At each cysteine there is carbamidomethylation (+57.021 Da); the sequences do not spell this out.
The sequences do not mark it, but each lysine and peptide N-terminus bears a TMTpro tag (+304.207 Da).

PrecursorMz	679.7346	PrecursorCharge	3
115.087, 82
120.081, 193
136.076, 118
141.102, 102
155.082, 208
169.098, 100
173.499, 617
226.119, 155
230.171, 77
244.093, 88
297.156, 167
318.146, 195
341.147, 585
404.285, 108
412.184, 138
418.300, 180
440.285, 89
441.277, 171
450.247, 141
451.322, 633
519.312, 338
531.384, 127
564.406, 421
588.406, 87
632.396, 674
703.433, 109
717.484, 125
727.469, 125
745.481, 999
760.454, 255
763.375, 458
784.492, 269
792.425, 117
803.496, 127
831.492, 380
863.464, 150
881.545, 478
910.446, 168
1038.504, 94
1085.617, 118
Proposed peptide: VDLLPQDAPGYLK
Estimated confidence: 99%
Formula: C82[13C]14H155N17[15N]4O26
Precursor error: +0.8 ppm
Cleavages seen: 10 of 12
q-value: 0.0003
Protein: Nitric oxide-associated protein 1 (Noa1, Q9JJG9)
Protein's organism: Mus musculus
Fragment annotation:
115.087, 82 none
120.081, 193 none
136.076, 118 imm. Y
141.102, 102 AP-CO internal
155.082, 208 PG internal
169.098, 100 AP internal
173.499, 617 none
226.119, 155 PQ internal
230.171, 77 none
244.093, 88 QD internal
297.156, 167 none
318.146, 195 PGY internal
341.147, 585 PQD internal
404.285, 108 b1
412.184, 138 PQDA internal
418.300, 180 none
440.285, 89 none
441.277, 171 y5^2+
450.247, 141 none
451.322, 633 y1
519.312, 338 b2
531.384, 127 none
564.406, 421 y2
588.406, 87 none
632.396, 674 b3
703.433, 109 none
717.484, 125 a4
727.469, 125 y3
745.481, 999 b4
760.454, 255 none
763.375, 458 none
784.492, 269 y4
792.425, 117 none
803.496, 127 none
831.492, 380 none
863.464, 150 none
881.545, 478 y5
910.446, 168 none
1038.504, 94 none
1085.617, 118 b7

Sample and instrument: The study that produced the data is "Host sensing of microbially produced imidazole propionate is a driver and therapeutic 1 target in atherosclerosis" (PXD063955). organism=Mus musculus. The protease used was trypsin. Note that the data were acquired on Orbitrap Fusion with HCD fragmentation.